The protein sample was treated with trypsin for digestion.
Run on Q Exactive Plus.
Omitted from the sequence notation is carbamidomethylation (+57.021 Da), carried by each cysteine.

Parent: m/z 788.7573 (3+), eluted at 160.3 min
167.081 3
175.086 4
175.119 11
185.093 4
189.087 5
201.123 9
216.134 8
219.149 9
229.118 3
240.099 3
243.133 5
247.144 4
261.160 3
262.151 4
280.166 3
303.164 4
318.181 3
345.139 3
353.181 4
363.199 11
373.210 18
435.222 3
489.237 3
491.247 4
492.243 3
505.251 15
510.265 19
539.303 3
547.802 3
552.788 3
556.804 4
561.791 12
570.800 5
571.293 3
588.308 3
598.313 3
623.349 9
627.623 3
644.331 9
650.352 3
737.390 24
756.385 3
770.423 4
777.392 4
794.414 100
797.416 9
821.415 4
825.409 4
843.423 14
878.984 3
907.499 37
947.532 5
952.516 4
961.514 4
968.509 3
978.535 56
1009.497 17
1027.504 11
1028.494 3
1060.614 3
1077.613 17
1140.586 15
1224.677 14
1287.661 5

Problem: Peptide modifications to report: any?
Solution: The answer is no.

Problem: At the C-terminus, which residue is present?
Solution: Residue: arginine (R).

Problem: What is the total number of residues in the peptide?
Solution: It has 23 residues.

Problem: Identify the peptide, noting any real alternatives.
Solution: STSSKPPASPSIFVALGNLFTSR (prob. 99%)

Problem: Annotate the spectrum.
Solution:
mz,ion
794.414,y7
978.535,y9
907.499,y8
737.390,y6
510.265,y4
1077.613,y10
1009.497,b11-H2O
505.251,b11-H2O++
1140.586,b12
1224.677,y11
843.423,b9
561.791,b12-H2O++
175.119,y1
1027.504,b11
363.199,y3
219.149,int. FV-CO
201.123,int. SI
644.331,b13++
623.349,y5
216.134,int. SK
189.087,b2
1287.661,b13
570.800,b12++
961.514,y9-NH3
777.392,y7-NH3
353.181,int. PPAS
185.093,int. SP
303.164,int. SSK
491.247,b5
247.144,int. FV
825.409,b9-H2O
262.151,y2
261.160,int. IF
167.081,int. SP-H2O
756.385,b8
345.139,b4-H2O
539.303,y10++
318.181,int. FVA

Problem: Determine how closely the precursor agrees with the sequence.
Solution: Using the theoretical m/z of 788.7568, one obtains an error of +0.7 ppm.